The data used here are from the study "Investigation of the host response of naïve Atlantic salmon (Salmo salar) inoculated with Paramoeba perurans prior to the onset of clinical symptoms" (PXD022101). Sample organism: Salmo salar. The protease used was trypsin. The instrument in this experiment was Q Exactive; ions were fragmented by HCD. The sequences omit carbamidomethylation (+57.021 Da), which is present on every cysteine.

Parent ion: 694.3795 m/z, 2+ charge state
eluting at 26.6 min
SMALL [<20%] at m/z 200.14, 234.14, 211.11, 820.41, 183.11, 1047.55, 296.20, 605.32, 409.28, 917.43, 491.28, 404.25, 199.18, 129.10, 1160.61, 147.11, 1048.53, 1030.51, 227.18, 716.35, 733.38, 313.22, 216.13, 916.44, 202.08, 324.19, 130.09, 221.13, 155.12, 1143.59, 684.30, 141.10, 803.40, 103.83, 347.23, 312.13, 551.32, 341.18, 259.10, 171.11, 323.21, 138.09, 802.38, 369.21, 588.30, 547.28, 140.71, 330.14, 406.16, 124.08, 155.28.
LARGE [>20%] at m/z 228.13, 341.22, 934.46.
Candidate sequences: {"INLLNSQNSGISK": "confident"}
Calculated mass: 1386.7467 Da
Mass error: -1.6 ppm
Explained intensity: 85%
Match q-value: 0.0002
From protein: Leucine-rich repeat-containing protein DDB_G0290503 isoform X1 (LOC106569441, A0ABM3CUI0)
Order not shown by the fragments: I1-N2
Fragment assignments: 147.11 [y1], 234.14 [y2], 347.23 [y3], 404.25 [y4], 491.28 [y5], 605.32 [y6], 733.38 [y7], 820.41 [y8], 934.46 [y9], 1047.55 [y10], 1160.61 [y11], 228.13 [b2], 341.22 [b3], 129.10 [y1-H2O], 130.09 [y1-NH3], 216.13 [y2-H2O], 588.30 [y6-NH3], 716.35 [y7-NH3], 916.44 [y9-H2O], 917.43 [y9-NH3], 1030.51 [y10-NH3], 211.11 [b2-NH3], 323.21 [b3-H2O], 324.19 [b3-NH3], 551.32 [b5-NH3], 200.14 [a2], 313.22 [a3], 171.11 [int(GI)], 199.18 [int(LL-CO)], 202.08 [int(NS)], 227.18 [int(LL)], 259.10 [int(NSG)], 312.13 [int(NSQ-H2O)], 330.14 [int(NSQ)]